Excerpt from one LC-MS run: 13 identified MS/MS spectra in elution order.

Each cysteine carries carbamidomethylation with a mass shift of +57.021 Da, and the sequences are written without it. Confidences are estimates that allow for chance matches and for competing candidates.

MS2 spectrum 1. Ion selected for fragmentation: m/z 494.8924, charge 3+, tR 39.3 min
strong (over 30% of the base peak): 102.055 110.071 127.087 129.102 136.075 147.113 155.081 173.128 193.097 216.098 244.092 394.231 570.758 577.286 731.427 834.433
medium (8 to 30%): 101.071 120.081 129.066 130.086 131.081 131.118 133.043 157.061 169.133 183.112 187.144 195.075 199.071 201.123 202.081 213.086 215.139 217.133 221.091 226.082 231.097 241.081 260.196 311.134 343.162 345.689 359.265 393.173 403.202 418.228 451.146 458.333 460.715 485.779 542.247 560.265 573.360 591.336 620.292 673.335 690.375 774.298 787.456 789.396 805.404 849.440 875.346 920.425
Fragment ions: 147.113: y1 | 577.286: y5 | 690.375: y6 | 345.689: y6++ | 805.404: y7 | 403.202: y7++ | 920.425: y8 | 460.715: y8++ | 542.247: y9++ | 570.758: y10++ | 620.292: y11++ | 244.092: b2 | 343.162: b3 | 129.102: y1-H2O | 130.086: y1-NH3 | 560.265: y5-NH3 | 226.082: b2-H2O | 216.098: a2 | 451.146: GYDD internal | 102.055: Imm-E | 133.043: Imm-C(cam) | 136.075: Imm-Y
Proposed sequence: NEVGYDDIGGCRK, 0.99

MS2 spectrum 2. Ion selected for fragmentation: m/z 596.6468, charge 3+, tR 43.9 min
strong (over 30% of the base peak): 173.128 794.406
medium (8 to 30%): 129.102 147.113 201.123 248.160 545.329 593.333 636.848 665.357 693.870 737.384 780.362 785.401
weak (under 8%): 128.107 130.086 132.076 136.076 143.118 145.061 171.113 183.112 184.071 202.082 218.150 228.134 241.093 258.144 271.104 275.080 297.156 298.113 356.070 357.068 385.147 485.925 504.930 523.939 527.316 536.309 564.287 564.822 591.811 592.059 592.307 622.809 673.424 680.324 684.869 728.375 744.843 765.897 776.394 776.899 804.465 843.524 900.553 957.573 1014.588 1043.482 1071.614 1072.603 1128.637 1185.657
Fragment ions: 147.113: y1 | 248.160: y2 | 545.329: y5 | 673.424: y6 | 843.524: y8 | 900.553: y9 | 957.573: y10 | 1014.588: y11 | 1071.614: y12 | 536.309: y12++ | 1128.637: y13 | 564.822: y13++ | 1185.657: y14 | 593.333: y14++ | 636.848: y15++ | 665.357: y16++ | 693.870: y17++ | 737.384: y18++ | 765.897: y19++ | 794.406: y20++ | 201.123: b2 | 258.144: b3 | 129.102: y1-H2O | 130.086: y1-NH3 | 527.316: y5-H2O | 684.869: y17-H2O++ | 728.375: y18-H2O++ | 785.401: y20-H2O++ | 183.112: b2-H2O | 297.156: b4-H2O | 173.128: a2 | 143.118: IG-CO internal | 145.061: GS internal | 171.113: IG internal | 184.071: GGS-H2O internal | 202.082: GGS internal | 228.134: IGG internal
Proposed sequence: SIGGSGGSGGGGGGGLKPSITK, 0.99

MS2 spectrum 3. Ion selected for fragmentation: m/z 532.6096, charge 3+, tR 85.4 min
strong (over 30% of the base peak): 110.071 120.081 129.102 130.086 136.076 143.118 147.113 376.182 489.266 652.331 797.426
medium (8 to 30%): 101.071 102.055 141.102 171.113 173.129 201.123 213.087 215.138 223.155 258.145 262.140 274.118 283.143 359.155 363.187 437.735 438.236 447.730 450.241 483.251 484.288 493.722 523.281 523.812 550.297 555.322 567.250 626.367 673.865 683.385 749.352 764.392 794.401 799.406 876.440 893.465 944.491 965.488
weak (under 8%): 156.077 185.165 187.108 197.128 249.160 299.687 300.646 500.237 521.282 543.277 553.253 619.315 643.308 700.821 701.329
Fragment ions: 147.113: y1 | 262.140: y2 | 376.182: y3 | 489.266: y4 | 652.331: y5 | 799.406: y6 | 484.288: b4 | 555.322: b5 | 626.367: b6 | 683.385: b7 | 797.426: b8 | 944.491: b9 | 129.102: y1-H2O | 130.086: y1-NH3 | 359.155: y3-NH3 | 185.165: a2 | 120.081: Imm-F | 136.076: Imm-Y
Proposed sequence: VLRN(+0.98)AAGNFYINDK, 0.95

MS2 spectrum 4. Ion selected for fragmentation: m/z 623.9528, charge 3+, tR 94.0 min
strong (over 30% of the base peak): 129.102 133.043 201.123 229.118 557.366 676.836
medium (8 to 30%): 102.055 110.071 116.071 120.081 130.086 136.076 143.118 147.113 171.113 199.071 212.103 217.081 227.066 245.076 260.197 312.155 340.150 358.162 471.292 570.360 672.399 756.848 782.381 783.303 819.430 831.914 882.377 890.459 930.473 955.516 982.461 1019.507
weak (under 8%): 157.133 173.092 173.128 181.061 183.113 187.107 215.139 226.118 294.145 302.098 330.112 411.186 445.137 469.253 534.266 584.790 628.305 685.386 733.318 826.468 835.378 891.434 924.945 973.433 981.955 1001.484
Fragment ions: 147.113: y1 | 260.197: y2 | 471.292: y4 | 570.360: y5 | 685.386: y6 | 930.473: y8 | 534.266: y9++ | 584.790: y10++ | 628.305: y11++ | 676.836: y12++ | 756.848: y13++ | 245.076: b2 | 358.162: b3 | 129.102: y1-H2O | 130.086: y1-NH3 | 227.066: b2-H2O | 340.150: b3-H2O | 102.055: a1 | 217.081: a2 | 312.155: DVP internal | 110.071: Imm-H | 133.043: Imm-C(cam)
Proposed sequence: EDICPSTHNMDVPNIK, 0.99

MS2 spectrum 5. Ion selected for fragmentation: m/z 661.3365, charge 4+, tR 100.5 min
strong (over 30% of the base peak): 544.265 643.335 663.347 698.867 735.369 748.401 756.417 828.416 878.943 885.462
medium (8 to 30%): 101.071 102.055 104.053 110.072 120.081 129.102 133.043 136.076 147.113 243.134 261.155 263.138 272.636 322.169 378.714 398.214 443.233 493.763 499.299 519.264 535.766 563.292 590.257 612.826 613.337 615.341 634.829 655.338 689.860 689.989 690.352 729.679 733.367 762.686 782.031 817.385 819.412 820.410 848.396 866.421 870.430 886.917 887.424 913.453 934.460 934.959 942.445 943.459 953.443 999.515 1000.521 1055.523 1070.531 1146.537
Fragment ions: 147.113: y1 | 261.155: y2 | 398.214: y3 | 563.292: y10++ | 612.826: y11++ | 663.347: y12++ | 698.867: y13++ | 748.401: y14++ | 828.416: y15++ | 878.943: y16++ | 943.459: y17++ | 544.265: b4 | 272.636: b4++ | 643.335: b5 | 322.169: b5++ | 756.417: b6 | 378.714: b6++ | 885.462: b7 | 443.233: b7++ | 493.763: b8++ | 1146.537: b9 | 129.102: y1-H2O | 689.860: y13-H2O++ | 690.352: y13-NH3++ | 819.412: y15-H2O++ | 870.430: y16-NH3++ | 934.460: y17-H2O++ | 615.341: a5 | 243.134: LE internal | 101.071: Imm-Q | 102.055: Imm-E | 104.053: Imm-M | 110.072: Imm-H | 133.043: Imm-C(cam) | 934.959: y17-H2O++ isotope
Proposed sequence: RQMQVLETCVATVGRVSNVDHNK with an M+1 precursor, 0.90

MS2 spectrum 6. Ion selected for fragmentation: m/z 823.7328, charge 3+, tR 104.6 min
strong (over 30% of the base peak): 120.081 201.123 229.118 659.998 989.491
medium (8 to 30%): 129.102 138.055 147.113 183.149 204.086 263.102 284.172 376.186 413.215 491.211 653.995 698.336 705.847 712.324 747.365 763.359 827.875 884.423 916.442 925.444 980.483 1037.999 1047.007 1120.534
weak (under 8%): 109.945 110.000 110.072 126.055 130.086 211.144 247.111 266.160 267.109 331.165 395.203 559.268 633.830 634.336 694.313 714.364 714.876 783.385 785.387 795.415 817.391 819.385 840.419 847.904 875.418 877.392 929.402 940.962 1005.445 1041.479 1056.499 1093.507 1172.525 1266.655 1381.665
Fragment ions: 147.113: y1 | 284.172: y2 | 413.215: y3 | 712.324: y6 | 840.419: y7 | 559.268: y10++ | 705.847: y12++ | 763.359: y13++ | 827.875: y14++ | 884.423: y15++ | 940.962: y16++ | 989.491: y17++ | 1047.007: y18++ | 698.336: y18+++ | 1120.534: y19++ | 747.365: y19+++ | 229.118: b2 | 376.186: b3 | 491.211: b4 | 129.102: y1-H2O | 130.086: y1-NH3 | 266.160: y2-H2O | 395.203: y3-H2O | 694.313: y6-H2O | 875.418: y15-H2O++ | 980.483: y17-H2O++ | 1037.999: y18-H2O++ | 201.123: a2 | 817.391: p-H2O+++ | 183.149: PI-CO internal | 211.144: PI internal | 263.102: FD internal | 267.109: EH internal | 110.072: Imm-H | 120.081: Imm-F
Proposed sequence: DLFDPIIEDRHGGYKPSDEHK with an M+1 precursor, 0.99

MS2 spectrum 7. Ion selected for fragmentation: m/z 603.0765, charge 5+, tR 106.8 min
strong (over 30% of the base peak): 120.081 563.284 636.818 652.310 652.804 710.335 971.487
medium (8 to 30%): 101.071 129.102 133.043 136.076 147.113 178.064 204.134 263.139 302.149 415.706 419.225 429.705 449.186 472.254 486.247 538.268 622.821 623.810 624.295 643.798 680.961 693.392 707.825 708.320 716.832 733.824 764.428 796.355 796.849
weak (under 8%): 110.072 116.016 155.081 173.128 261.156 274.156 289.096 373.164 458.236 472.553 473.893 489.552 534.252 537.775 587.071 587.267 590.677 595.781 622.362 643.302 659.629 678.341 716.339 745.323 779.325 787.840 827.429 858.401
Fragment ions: 147.113: y1 | 204.134: y2 | 261.156: y3 | 419.225: y5 | 534.252: y6 | 538.268: y10++ | 595.781: y11++ | 624.295: y12++ | 652.804: y13++ | 716.832: y14++ | 796.849: y15++ | 680.961: y19+++ | 745.323: b6 | 373.164: b6++ | 858.401: b7 | 429.705: b7++ | 971.487: b8 | 486.247: b8++ | 563.284: b10++ | 636.818: b11++ | 710.335: b12++ | 473.893: b12+++ | 129.102: y1-H2O | 587.267: y11-NH3++ | 643.798: y13-H2O++ | 707.825: y14-H2O++ | 708.320: y14-NH3++ | 787.840: y15-H2O++ | 155.081: PG internal | 289.096: CQ internal | 302.149: PGF internal | 449.186: PGFM(+15.99) internal | 101.071: Imm-Q | 110.072: Imm-H | 120.081: Imm-F | 133.043: Imm-C(cam)
Proposed sequence: GSCFHRIIPGFM(+15.99)CQGGDFTRHN(+0.98)GTGGK, 0.90

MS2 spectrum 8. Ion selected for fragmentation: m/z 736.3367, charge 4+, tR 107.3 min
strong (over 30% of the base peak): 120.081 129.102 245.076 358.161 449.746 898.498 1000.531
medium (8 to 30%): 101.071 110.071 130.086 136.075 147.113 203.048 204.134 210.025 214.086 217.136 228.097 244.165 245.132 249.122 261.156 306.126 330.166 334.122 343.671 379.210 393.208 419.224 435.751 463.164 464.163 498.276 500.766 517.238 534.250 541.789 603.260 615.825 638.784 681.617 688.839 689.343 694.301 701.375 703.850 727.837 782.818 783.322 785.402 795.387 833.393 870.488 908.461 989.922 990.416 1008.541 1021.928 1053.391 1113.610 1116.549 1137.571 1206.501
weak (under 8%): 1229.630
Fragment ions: 147.113: y1 | 204.134: y2 | 261.156: y3 | 419.224: y5 | 534.250: y6 | 517.238: y10++ | 603.260: y12++ | 638.784: y13++ | 782.818: y15++ | 1021.928: y19++ | 681.617: y19+++ | 343.671: b6++ | 785.402: b7 | 393.208: b7++ | 898.498: b8 | 449.746: b8++ | 498.276: b9++ | 541.789: b10++ | 1229.630: b11 | 688.839: b12++ | 129.102: y1-H2O | 130.086: y1-NH3 | 694.301: y14-NH3++ | 989.922: y19-CH4SO++ | 228.097: b3-H2O | 870.488: a8 | 101.071: Imm-Q | 110.071: Imm-H | 120.081: Imm-F | 689.343: b12++ isotope | 783.322: y15++ isotope | 990.416: y19-CH4SO++ isotope
Proposed sequence: GSTFHRVIPSFM(+15.99)CQAGDFTNHN(+0.98)GTGGK with an M+2 precursor, 0.90

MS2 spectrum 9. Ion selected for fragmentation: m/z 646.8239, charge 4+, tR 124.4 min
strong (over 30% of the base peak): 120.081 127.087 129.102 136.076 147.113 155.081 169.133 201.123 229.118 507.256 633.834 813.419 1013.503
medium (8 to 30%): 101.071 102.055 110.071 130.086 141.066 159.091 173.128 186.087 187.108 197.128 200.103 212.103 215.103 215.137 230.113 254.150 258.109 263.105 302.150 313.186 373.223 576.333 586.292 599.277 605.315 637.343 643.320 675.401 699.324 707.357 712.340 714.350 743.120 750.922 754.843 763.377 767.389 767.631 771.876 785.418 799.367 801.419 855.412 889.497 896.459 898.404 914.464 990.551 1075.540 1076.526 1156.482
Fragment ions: 147.113: y1 | 801.419: y6 | 1013.503: y8 | 507.256: y8++ | 605.315: y10++ | 633.834: y11++ | 707.357: y12++ | 771.876: y13++ | 186.087: b2 | 643.320: b6 | 714.350: b7 | 813.419: b8 | 914.464: b9 | 586.292: b11++ | 129.102: y1-H2O | 130.086: y1-NH3 | 763.377: y13-NH3++ | 896.459: b9-H2O | 127.087: GP-CO internal | 155.081: GP internal | 169.133: PV-CO internal | 173.128: VT-CO internal | 187.108: SV internal | 197.128: PV internal | 201.123: VT internal | 212.103: TQ-H2O internal | 230.113: TQ internal | 254.150: GPV internal | 258.109: QE internal | 302.150: FGP internal | 101.071: Imm-Q | 102.055: Imm-E | 120.081: Imm-F | 136.076: Imm-Y
Proposed sequence: ANSVRN(+0.98)AVTQEFGPVPDTARYYK, 0.90; AN(+0.98)SVRNAVTQEFGPVPDTARYYK, 0.05

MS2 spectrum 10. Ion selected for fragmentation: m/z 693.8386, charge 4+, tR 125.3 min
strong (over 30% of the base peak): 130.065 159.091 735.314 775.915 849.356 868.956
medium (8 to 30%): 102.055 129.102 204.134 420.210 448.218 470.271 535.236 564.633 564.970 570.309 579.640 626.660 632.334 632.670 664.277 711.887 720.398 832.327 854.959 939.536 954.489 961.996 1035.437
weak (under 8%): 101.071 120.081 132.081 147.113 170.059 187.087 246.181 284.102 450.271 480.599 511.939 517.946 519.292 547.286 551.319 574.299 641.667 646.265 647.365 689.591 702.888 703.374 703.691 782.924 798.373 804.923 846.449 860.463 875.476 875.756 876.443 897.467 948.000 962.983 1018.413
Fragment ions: 147.113: y1 | 204.134: y2 | 420.210: y4 | 535.236: y5 | 664.277: y6 | 735.314: y7 | 849.356: y8 | 1035.437: y9 | 939.536: b8 | 470.271: b8++ | 647.365: b11++ | 711.887: b12++ | 775.915: b13++ | 868.956: b14++ | 579.640: b14+++ | 961.996: b15++ | 641.667: b15+++ | 875.756: b22+++ | 129.102: y1-H2O | 646.265: y6-H2O | 832.327: y8-NH3 | 1018.413: y9-NH3 | 702.888: b12-H2O++ | 101.071: Imm-Q | 102.055: Imm-E | 159.091: Imm-W
Proposed sequence: GDILRIRDKPEEQWWNAEDSEGK with an M+1 precursor, 0.99

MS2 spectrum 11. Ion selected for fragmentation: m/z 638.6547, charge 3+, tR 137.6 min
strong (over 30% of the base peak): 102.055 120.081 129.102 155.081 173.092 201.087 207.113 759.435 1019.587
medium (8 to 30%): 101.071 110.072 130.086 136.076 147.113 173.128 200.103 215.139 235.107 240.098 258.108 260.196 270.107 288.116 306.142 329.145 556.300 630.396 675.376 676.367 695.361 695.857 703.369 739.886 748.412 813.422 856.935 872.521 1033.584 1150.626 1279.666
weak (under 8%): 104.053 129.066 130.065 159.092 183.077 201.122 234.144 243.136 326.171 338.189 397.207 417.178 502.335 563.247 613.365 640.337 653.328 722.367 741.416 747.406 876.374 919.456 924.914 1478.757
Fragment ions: 147.113: y1 | 260.196: y2 | 502.335: y4 | 630.396: y5 | 759.435: y6 | 872.521: y7 | 1019.587: y8 | 1150.626: y9 | 1279.666: y10 | 640.337: y10++ | 1478.757: y12 | 739.886: y12++ | 813.422: y13++ | 856.935: y14++ | 201.087: b2 | 288.116: b3 | 129.102: y1-H2O | 130.086: y1-NH3 | 613.365: y5-NH3 | 741.416: y6-H2O | 695.361: y11-H2O++ | 695.857: y11-NH3++ | 183.077: b2-H2O | 270.107: b3-H2O | 417.178: b4-H2O | 173.092: a2 | 200.103: AQ internal | 207.113: SF-CO internal | 215.139: IE-CO internal | 235.107: SF internal | 240.098: QE-H2O internal | 243.136: IE internal | 258.108: QE internal | 306.142: SFA internal | 329.145: AQE internal | 101.071: Imm-Q | 102.055: Imm-E | 104.053: Imm-M | 120.081: Imm-F
Proposed sequence: AESFAQEMFIEQNKLK with an M+1 precursor, 0.99

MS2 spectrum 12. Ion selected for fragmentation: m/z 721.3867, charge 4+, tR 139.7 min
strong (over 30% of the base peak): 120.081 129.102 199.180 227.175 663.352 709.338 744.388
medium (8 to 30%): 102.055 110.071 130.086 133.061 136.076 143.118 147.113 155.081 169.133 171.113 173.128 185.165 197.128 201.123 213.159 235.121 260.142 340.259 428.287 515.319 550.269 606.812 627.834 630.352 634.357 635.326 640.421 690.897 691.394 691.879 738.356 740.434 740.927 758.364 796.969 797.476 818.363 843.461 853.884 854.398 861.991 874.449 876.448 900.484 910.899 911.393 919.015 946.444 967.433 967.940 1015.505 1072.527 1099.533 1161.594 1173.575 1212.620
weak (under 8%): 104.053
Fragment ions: 147.113: y1 | 428.287: y4 | 515.319: y5 | 630.352: y6 | 744.388: y7 | 843.461: y8 | 900.484: y9 | 1015.505: y10 | 1072.527: y11 | 1173.575: y12 | 227.175: b2 | 340.259: b3 | 627.834: b11++ | 663.352: b12++ | 129.102: y1-H2O | 130.086: y1-NH3 | 199.180: a2 | 102.055: Imm-E
Proposed sequence: LIIVEGCQRQGAIVAVTGDGVNDSPALK with an M+2 precursor, 0.99

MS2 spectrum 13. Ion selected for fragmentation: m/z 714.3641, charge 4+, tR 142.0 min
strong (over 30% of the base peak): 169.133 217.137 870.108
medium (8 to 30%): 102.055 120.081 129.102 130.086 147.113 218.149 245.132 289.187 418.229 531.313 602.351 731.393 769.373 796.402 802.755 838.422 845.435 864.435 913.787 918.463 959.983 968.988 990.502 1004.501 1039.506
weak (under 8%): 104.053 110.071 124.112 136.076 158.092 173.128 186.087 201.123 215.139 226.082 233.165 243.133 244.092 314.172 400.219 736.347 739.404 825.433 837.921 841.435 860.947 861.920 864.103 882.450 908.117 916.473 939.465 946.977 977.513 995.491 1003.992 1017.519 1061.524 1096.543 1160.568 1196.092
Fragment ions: 147.113: y1 | 218.149: y2 | 289.187: y3 | 418.229: y4 | 531.313: y5 | 602.351: y6 | 731.393: y7 | 845.435: y8 | 916.473: y9 | 1017.519: y10 | 990.502: y18++ | 802.755: y22+++ | 870.108: y24+++ | 913.787: y25+++ | 245.132: b2 | 825.433: b14++ | 860.947: b15++ | 918.463: b16++ | 968.988: b17++ | 1004.501: b18++ | 1061.524: b19++ | 129.102: y1-H2O | 130.086: y1-NH3 | 201.123: y2-NH3 | 400.219: y4-H2O | 959.983: b17-H2O++ | 995.491: b18-H2O++ | 217.137: a2 | 158.092: AN-CO internal | 186.087: AN internal | 215.139: LE-CO internal | 226.082: NE-H2O internal | 243.133: LE internal | 244.092: NE internal | 314.172: EAL internal | 102.055: Imm-E | 104.053: Imm-M | 120.081: Imm-F
Proposed sequence: LMSDNGVRVQRFFVADTANEALEAAK with an M+2 precursor, 0.99

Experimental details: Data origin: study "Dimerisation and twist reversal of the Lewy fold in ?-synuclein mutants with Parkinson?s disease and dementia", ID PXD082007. Organism(s): Homo sapiens. Digestion protease: trypsin. Fragmentation method: HCD.